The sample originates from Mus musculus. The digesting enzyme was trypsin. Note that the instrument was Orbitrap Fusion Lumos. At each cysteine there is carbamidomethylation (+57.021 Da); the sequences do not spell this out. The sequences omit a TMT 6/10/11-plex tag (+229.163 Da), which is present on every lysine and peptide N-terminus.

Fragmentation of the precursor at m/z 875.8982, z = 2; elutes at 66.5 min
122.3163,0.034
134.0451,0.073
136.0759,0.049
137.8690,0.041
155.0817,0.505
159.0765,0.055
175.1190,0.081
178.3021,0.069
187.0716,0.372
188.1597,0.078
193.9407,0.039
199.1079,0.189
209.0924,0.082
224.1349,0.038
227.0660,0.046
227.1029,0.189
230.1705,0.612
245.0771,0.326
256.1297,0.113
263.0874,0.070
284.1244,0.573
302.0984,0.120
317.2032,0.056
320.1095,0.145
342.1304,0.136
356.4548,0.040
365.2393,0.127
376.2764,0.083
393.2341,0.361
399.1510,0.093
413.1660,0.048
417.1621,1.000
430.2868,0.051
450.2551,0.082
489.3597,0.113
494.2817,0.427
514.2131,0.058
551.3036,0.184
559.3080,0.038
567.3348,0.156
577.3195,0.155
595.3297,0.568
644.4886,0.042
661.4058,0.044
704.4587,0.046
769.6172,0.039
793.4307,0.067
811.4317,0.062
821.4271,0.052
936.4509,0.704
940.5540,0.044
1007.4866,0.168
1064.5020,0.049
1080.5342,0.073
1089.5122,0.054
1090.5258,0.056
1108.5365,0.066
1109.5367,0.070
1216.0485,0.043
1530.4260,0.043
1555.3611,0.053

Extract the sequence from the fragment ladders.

The neutral mass is 1749.782 Da for the 2+ precursor at m/z 875.8982.

From a start of water plus a proton (19.018), the y ions read from the C-terminal end:
y1 134.0451: +115.0273 = D
y2 263.0874: +129.0423 = E
y3 320.1095: +57.0221 = G
y4 417.1621: +97.0526 = P
Spacing between the final y ion and MH+: 1333.63 = a gap, left open

The b series goes from the N-terminus, and its starting value is a proton (1.007):
b1 393.2341: +392.2268 = Y with the terminal +229.16
b2 494.2817: +101.0476 = T
b3 595.3297: +101.0480 = T
b5 821.4271: +226.0974 = a mass that would fit E + P
b6 936.4509: +115.0238 = D
b7 1007.4866: +71.0357 = A
b8 1108.5365: +101.0499 = T

Given the precursor mass, the b ion at 1108.5365 and the y ion at 417.1621 break bonds that are 226.10 apart: a mass that would fit E + P

Partial sequence: YTT<226.0974>DAT<226.10>PGED.

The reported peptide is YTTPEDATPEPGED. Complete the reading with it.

PE accounts for the 226.0974 gap (calc. 226.095).
PE accounts for the 226.10 gap (calc. 226.095).
Its calculated mass is 1749.778 Da, and the precursor gives 1749.782.

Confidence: 99%
Peak annotations: 134.0451 y(1), 136.0759 imm Y, 155.0817 internal PG, 159.0765 internal DA-CO, 187.0716 internal DA, 199.1079 internal TP, 209.0924 internal PE-H2O, 227.1029 internal PE, 230.1705 intact tag, 245.0771 y(2)-H2O, 263.0874 y(2), 284.1244 internal EPG, 302.0984 y(3)-H2O, 320.1095 y(3), 342.1304 internal PED, 365.2393 a(1), 393.2341 b(1), 399.1510 y(4)-H2O, 413.1660 internal PEDA, 417.1621 y(4), 494.2817 b(2), 514.2131 internal PEDAT, 567.3348 a(3), 577.3195 b(3)-H2O, 595.3297 b(3), 793.4307 a(5), 821.4271 b(5), 936.4509 b(6), 1007.4866 b(7), 1090.5258 b(8)-H2O, 1108.5365 b(8), 1109.5367 b(8) isotope